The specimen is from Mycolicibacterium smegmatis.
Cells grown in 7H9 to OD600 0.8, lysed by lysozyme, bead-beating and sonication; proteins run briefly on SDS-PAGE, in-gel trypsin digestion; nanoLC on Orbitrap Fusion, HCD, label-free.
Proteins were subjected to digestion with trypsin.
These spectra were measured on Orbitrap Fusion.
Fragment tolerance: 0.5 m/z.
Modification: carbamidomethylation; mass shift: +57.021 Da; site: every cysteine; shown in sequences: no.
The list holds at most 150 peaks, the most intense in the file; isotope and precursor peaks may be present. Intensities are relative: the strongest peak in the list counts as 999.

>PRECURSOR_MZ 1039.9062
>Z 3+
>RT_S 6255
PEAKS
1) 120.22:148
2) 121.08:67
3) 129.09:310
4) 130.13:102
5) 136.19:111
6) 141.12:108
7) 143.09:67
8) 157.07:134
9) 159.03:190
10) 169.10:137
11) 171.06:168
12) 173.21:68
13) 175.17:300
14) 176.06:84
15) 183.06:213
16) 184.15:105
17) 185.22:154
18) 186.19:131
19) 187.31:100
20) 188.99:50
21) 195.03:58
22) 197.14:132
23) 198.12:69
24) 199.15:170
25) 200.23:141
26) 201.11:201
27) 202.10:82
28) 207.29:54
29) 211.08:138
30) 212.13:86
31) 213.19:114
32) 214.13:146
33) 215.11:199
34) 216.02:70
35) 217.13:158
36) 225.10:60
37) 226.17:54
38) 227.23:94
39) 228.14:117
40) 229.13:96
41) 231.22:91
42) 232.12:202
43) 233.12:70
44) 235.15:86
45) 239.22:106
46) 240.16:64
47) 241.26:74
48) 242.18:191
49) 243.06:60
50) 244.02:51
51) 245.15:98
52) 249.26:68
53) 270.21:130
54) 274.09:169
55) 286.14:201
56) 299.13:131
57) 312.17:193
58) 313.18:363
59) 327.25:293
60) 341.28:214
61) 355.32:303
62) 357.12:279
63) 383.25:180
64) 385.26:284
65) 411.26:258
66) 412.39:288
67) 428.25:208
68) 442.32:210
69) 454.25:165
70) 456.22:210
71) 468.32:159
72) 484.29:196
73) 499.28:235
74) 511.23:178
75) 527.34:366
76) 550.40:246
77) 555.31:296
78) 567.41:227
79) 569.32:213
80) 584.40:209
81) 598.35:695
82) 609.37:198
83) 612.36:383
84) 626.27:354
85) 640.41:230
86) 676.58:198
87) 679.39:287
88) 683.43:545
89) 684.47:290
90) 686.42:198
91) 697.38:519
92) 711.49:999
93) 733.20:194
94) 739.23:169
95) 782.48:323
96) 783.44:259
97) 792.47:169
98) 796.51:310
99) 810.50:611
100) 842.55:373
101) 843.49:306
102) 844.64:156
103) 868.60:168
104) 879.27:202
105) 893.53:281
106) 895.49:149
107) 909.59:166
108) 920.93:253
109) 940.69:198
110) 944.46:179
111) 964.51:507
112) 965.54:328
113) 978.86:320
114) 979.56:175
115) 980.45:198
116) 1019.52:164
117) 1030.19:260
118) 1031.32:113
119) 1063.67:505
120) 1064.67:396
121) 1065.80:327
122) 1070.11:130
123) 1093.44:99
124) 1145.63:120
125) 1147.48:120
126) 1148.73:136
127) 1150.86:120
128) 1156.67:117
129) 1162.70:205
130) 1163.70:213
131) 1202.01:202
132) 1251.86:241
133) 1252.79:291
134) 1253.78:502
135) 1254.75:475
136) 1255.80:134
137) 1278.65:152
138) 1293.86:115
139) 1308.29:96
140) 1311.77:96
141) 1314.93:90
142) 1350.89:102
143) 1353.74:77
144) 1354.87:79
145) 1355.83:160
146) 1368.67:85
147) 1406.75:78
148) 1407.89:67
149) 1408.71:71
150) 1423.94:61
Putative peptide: KLGLNAGKPITSSTLTEEDVVATIEYLVR (confident, 99%)
Formula: C138H233N35O46
Theoretical neutral mass: 3116.6969 Da
Cleavages seen: 15 of 28
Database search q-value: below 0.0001
Source protein: DNA-directed RNA polymerase subunit beta (rpoB, P60281)
Residues: 310-338
Protein's organism: Mycolicibacterium smegmatis
Observed mass: 3116.697 Da
Order not shown by the fragments: K1-L2, G3-L4, N5-K8, P9-T14, L15-E17, Y26-L27
Fragment matches: 136.19 (immonium Y), 175.17 (y1), 214.13 (a2), 225.10 (b2-17), 242.18 (b2), 274.09 (y2), 412.39 (b4), 550.40 (y4), 679.39 (y5), 782.48 (b8), 792.47 (y6), 893.53 (y7), 920.93 (b18^2), 964.51 (y8), 965.54 (y8 iso1), 978.86 (b19^2), 1063.67 (y9), 1064.67 (y9 iso1), 1162.70 (y10), 1163.70 (b23^2 or b12-17), 1353.74 (y25^2), 1368.67 (b14), 1406.75 (y12), 1407.89 (y12 iso1)